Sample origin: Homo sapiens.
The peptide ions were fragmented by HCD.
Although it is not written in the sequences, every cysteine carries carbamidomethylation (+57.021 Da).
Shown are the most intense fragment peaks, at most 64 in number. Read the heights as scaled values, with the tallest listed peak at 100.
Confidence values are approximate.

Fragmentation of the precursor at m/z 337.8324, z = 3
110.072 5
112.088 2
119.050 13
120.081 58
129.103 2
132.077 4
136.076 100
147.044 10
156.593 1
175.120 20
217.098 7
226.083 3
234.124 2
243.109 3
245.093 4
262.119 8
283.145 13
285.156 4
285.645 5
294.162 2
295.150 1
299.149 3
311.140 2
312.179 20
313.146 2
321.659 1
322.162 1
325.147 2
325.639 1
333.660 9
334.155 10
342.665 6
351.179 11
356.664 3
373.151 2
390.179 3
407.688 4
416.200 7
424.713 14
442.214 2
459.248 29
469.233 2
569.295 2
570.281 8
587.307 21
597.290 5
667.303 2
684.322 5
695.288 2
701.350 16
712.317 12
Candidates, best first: {"YFNQFHR": 0.99}
Modified residues: none; Molecular formula: C48H62N14O11; Calculated mass: 1010.4722 Da; Bond coverage: 6 of 6; Neutral mass: 1010.475 Da; Residues the ladder does not order: none
Fragment annotation: 175.12 y1 | 312.18 y2 | 156.59 y2++ | 459.25 y3 | 587.31 y4 | 701.35 y5 | 351.18 y5++ | 424.71 y6++ | 311.14 b2 | 295.15 y2-NH3 | 569.30 y4-H2O | 570.28 y4-NH3 | 285.65 y4-NH3++ | 684.32 y5-NH3 | 342.67 y5-NH3++ | 416.20 y6-NH3++ | 283.15 a2 | 234.12 int. FN-CO | 243.11 int. NQ | 262.12 int. FN | 390.18 int. FNQ | 110.07 immonium H | 112.09 immonium R-NH3 | 120.08 immonium F | 136.08 immonium Y